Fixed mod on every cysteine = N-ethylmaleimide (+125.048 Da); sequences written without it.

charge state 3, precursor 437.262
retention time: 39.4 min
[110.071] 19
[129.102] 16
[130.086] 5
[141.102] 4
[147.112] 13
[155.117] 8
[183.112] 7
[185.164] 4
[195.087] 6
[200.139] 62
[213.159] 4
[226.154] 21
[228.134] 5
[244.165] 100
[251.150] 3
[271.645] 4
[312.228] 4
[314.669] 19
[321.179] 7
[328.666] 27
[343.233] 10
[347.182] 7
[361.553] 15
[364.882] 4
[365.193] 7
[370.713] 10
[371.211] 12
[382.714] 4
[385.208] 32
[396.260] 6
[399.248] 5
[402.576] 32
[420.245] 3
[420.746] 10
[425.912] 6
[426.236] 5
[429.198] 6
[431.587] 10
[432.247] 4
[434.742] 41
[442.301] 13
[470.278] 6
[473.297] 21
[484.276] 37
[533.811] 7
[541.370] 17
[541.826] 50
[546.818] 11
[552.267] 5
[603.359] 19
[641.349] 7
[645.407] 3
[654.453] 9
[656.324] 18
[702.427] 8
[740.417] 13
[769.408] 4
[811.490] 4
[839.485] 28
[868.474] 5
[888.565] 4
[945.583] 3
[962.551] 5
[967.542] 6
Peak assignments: {"y1": 147.11, "y2": 244.17, "y3": 343.23, "y4": 442.30, "y5": 541.37, "y6": 654.45, "y7^2": 396.26, "y8": 888.57, "y9": 945.58, "y9^2": 473.30, "y10^2": 541.83, "y10^3": 361.55, "y11^3": 399.25, "b2": 228.13, "b3": 365.19, "b6": 656.32, "b6^2": 328.67, "b7": 769.41, "b7^2": 385.21, "b8": 868.47, "b8^2": 434.74, "b9": 967.54, "b9^2": 484.28, "b10^2": 533.81, "y1-18": 129.10, "y1-17": 130.09, "y2-18": 226.15, "b3-18": 347.18, "a2": 200.14, "precursor-17^3": 431.59, "internal LV-28": 185.16, "internal HG": 195.09, "internal LV": 213.16, "internal IH": 251.15, "internal LVV": 312.23, "internal HGPH": 429.20, "internal PHLVVV": 645.41, "imm H": 110.07}
Top candidate: NIHGPHLVVVPK
Match confidence: confident, 99%
Mods: none
Theoretical neutral mass: 1308.7666 Da
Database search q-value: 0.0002
Neutral mass: 1308.764 Da
Order not shown by the fragments: none

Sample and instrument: Species in the dataset: Yarrowia lipolytica and Rhodotorula toruloides. Experimental condition: strain: IFO0880; material: cells; method: label-free data-dependent acquisition, Orbitrap Fusion Lumos. The protease used was trypsin. Fragment ions were generated by HCD.